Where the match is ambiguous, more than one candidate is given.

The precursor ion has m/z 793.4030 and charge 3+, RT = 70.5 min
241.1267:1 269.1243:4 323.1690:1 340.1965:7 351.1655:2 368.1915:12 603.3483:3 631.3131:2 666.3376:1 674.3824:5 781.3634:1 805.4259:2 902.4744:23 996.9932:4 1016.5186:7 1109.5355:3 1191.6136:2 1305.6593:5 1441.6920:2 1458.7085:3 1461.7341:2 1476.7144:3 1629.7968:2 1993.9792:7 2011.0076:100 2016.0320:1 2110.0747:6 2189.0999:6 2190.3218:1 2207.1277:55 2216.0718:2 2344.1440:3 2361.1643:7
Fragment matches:
603.3483  y5
674.3824  y6 +A
805.4259  y7 +M
902.4744  y8 +P
1016.5186  y9 +N
1629.7968  y14
2011.0076  y18
2110.0747  y19 +V
2207.1277  y20 +P
269.1243  b3 +GNP
368.1915  b4 +V
631.3131  b12^2
1476.7144  b14 +TN
1993.9792  y18-NH3
996.9932  y18-H2O^2
2189.0999  y20-H2O
351.1655  b4-NH3
1458.7085  b14-H2O
241.1267  a3
340.1965  a4
666.3376  int(PNVAHF)
Possible sequences:
* GNPVPNVAHFDLTNPMASQQLK: 90%
Explained intensity: 89%
Cleavages seen: 10 of 21
Protein: Iron complex outermembrane recepter protein (SAMN05444388_11214, A0A1M5TRN1)
Residues: 489-510
Protein's organism: Flavobacterium johnsoniae
Observed mass: 2377.187 Da

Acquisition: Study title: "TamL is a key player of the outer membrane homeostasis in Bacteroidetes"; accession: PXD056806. This sample is of Flavobacterium johnsoniae origin. Conditions of this sample: medium: CYE medium. The proteins were cleaved with trypsin. The mass spectrometer used for acquisition was timsTOF Pro.